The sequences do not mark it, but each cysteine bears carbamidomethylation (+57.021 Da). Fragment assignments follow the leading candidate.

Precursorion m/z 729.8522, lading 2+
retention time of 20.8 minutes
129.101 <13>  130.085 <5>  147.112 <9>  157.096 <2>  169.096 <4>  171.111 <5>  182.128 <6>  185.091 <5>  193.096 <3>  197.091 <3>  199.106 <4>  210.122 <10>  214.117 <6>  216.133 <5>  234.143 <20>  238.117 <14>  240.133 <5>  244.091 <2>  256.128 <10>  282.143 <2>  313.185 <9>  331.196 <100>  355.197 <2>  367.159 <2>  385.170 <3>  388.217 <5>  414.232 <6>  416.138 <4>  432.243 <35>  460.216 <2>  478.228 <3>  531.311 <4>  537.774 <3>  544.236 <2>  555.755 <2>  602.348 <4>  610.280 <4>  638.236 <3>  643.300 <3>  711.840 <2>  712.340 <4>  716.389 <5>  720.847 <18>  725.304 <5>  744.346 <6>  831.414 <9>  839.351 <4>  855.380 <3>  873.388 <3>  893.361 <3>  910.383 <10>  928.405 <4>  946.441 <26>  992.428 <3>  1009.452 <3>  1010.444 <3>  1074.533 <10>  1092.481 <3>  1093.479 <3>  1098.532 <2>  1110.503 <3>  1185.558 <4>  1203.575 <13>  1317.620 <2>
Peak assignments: 129.101 = y1-18, 130.085 = y1-17, 147.112 = y1, 157.096 = int. PS-28, 171.111 = int. AV, 185.091 = int. PS, 199.106 = int. TP, 216.133 = y2-18, 234.143 = y2, 238.117 = b2-18, 244.091 = int. NE, 256.128 = b2, 313.185 = y3-18, 331.196 = y3, 367.159 = b3-18, 385.170 = b3, 414.232 = y4-18, 416.138 = int. DDNA, 432.243 = y4, 531.311 = y5, 537.774 = y10^2, 555.755 = b10-18^2, 602.348 = y6, 610.280 = b5-18, 716.389 = y7, 720.847 = p-18^2, 725.304 = b6-18, 831.414 = y8, 839.351 = b7-18, 910.383 = b8-18, 946.441 = y9, 1009.452 = b9-18, 1010.444 = b9-17, 1074.533 = y10, 1110.503 = b10-18, 1185.558 = y11-18, 1203.575 = y11, 1317.620 = y12
Best match: [Acetyl]-VNEKDDNAVTPSK (fairly confident, 85%)
PTMs: acetylation on the N-terminus; Theoretical neutral mass: 1457.6998 Da; Error: -6.8 ppm; Backbone bonds with an ion: 12 of 12; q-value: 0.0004; Protein's organism: Flavobacterium johnsoniae; Neutral mass: 1457.690 Da

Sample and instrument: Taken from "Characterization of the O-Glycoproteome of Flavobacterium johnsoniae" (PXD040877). The material is from Flavobacterium johnsoniae UW101. Experimental condition: strain: UW101; material: soluble fraction; extract: SDS-PAGE gel bands, trypsin digest. The digestion used trypsin. Data acquired on Orbitrap Fusion Lumos.